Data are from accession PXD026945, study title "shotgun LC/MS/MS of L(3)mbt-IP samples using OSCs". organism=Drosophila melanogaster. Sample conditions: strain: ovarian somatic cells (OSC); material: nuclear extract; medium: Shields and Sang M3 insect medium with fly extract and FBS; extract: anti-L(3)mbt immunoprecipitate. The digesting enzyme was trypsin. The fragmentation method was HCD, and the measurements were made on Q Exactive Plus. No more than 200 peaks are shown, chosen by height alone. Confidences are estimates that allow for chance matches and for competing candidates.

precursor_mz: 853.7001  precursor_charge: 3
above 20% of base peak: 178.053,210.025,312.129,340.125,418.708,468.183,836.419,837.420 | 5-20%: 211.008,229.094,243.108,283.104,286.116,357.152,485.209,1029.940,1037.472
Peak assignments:
| m/z | ion |
|---|---|
| 836.419 | y7 |
| 418.708 | y7^2 |
| 243.108 | b4 |
| 357.152 | b5 +N |
| 485.209 | b6 +Q |
| 340.125 | b5-NH3 |
| 468.183 | b6-NH3 |
| 229.094 | int(NN) |
| 286.116 | int(GNN) |
| 837.420 | y7 13C |
Leading candidate: AGGGNQGNYGGNNQGFNN[Deamidated]GGNNRRY isolated at M+1
Probability correct: 50%